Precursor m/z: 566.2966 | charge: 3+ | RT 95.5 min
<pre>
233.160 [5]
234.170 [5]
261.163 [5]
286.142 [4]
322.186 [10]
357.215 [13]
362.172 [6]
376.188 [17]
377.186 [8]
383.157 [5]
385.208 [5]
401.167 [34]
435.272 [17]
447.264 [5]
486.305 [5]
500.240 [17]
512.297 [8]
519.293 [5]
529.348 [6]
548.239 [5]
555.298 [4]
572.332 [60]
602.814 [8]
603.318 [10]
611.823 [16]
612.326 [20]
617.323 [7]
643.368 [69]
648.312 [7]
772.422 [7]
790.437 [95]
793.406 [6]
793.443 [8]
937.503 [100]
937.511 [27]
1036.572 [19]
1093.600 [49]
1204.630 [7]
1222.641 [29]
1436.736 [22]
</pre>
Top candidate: LFDVEGVFFAHLFR (prob. 90%)
Modified residues: none
Cleavages seen: 11 of 13
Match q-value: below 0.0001
Measured neutral mass: 1695.868 Da
Stretches of unproven order: L1-F2, F13-R14
Assignments: b2 261.163; internal VEG 286.142; y2 322.186; internal FDV 362.172; b3 376.188; internal VEGV 385.208; internal DVEG 401.167; y3 435.272; y4 572.332; y10-H2O++ 602.814; y10-H2O++ 13C 603.318; y10++ 611.823; y10++ 13C 612.326; y5 643.368; y6 790.437; y7 937.503; y8 1036.572; y9 1093.600; y10-H2O 1204.630; y10 1222.641; y12 1436.736

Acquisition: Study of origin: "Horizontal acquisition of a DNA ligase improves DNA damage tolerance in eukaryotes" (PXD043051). The sample comes from Adineta vaga. Conditions of this sample: material: whole animal soluble protein extract. Proteins were digested with trypsin. MS instrument: timsTOF Pro.